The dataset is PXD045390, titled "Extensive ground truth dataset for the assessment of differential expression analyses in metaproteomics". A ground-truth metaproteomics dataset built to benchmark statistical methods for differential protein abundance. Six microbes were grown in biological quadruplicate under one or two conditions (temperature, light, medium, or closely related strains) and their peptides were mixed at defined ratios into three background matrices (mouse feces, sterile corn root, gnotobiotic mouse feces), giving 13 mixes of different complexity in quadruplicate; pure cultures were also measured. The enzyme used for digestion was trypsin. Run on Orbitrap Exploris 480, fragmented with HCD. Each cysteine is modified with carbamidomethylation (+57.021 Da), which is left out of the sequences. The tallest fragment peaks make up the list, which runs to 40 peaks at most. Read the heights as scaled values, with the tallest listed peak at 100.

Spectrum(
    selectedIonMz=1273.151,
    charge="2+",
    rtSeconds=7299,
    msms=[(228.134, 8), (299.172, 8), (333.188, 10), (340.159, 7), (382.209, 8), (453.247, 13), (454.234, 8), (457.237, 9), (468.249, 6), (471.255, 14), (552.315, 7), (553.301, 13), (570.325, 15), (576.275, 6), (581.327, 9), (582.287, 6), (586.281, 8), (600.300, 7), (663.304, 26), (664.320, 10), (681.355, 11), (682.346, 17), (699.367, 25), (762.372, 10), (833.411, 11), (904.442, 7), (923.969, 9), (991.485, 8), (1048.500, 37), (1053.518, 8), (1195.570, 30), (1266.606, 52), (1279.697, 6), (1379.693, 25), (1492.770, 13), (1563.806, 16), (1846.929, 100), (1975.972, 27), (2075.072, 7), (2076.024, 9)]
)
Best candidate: LNATAVEPGEALIAFGSAAVSGADSAR
Match confidence: firm, 99%
Chemical formula: C109H177N31O39; Bond coverage: 18 of 26
Annotated peaks: 228.13 = b2 | 299.17 = b3 | 333.19 = y3 | 382.21 = b4-H2O | 453.25 = b5-H2O | 454.23 = b5-NH3 | 471.26 = b5 | 552.32 = b6-H2O | 553.30 = b6-NH3 | 570.33 = b6 | 576.28 = y6 | 581.33 = int. PGEALI | 663.30 = y7 | 681.36 = b7-H2O | 682.35 = b7-NH3 | 699.37 = b7 | 762.37 = y8 | 833.41 = y9 | 904.44 = y10 | 923.97 = y20^2+ | 991.49 = y11 | 1048.50 = y12 | 1053.52 = b11 | 1195.57 = y13 | 1266.61 = y14 | 1279.70 = b13 | 1379.69 = y15 | 1492.77 = y16 | 1563.81 = y17 | 1846.93 = y20 | 1975.97 = y21